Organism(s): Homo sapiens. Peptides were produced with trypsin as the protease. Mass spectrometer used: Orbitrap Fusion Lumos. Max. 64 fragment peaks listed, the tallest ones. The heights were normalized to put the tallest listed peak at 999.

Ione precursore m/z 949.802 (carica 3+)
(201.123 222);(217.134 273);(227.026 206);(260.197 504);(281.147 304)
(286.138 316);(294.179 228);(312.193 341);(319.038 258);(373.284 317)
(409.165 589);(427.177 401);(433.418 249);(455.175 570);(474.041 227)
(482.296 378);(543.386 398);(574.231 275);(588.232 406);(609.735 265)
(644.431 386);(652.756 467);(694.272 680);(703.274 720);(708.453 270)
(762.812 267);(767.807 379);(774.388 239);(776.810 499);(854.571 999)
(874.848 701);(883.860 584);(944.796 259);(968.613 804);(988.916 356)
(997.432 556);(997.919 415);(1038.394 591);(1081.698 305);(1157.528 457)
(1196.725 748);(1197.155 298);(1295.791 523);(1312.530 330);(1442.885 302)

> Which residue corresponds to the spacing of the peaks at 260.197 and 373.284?
Subtraction gives 113.087, which matches the residue mass of leucine or isoleucine (L/I) (113.084).

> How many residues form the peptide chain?
Peptide length = 25 residues.

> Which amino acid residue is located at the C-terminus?
Lysine, i.e. K.

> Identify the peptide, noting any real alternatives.
EGMHPNQEDHETFVDINPLTGIILK
Assignment confidence: 99%

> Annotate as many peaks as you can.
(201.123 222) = n/a;(217.134 273) = n/a;(227.026 206) = n/a;(260.197 504) = y2;(281.147 304) = n/a
(286.138 316) = n/a;(294.179 228) = internal-PLT-H2O;(312.193 341) = internal-PLT;(319.038 258) = n/a;(373.284 317) = y3
(409.165 589) = n/a;(427.177 401) = a4;(433.418 249) = n/a;(455.175 570) = b4;(474.041 227) = n/a
(482.296 378) = internal-PLTGI;(543.386 398) = y5;(574.231 275) = n/a;(588.232 406) = b10++;(609.735 265) = n/a
(644.431 386) = y6;(652.756 467) = b11++;(694.272 680) = b12-H2O++;(703.274 720) = b12++;(708.453 270) = n/a
(762.812 267) = n/a;(767.807 379) = b13-H2O++;(774.388 239) = n/a;(776.810 499) = b13++;(854.571 999) = y8
(874.848 701) = b15-H2O++;(883.860 584) = b15++;(944.796 259) = n/a;(968.613 804) = y9;(988.916 356) = b17-NH3++
(997.432 556) = b17++;(997.919 415) = n/a;(1038.394 591) = b9;(1081.698 305) = y10;(1157.528 457) = n/a
(1196.725 748) = y11;(1197.155 298) = n/a;(1295.791 523) = y12;(1312.530 330) = n/a;(1442.885 302) = n/a

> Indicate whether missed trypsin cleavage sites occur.
No missed cleavages.

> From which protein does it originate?
Lysosome membrane protein 2 (SCARB2, Q14108), residues 354 to 378.

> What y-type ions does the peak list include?
y2, y3, y5, y6, y8, y9, y10, y11 and y12.

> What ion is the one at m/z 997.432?
Peak at m/z 997.432, assigned b17++: the first 17 residues (EGMHPNQEDHETFVDIN), charge 2+.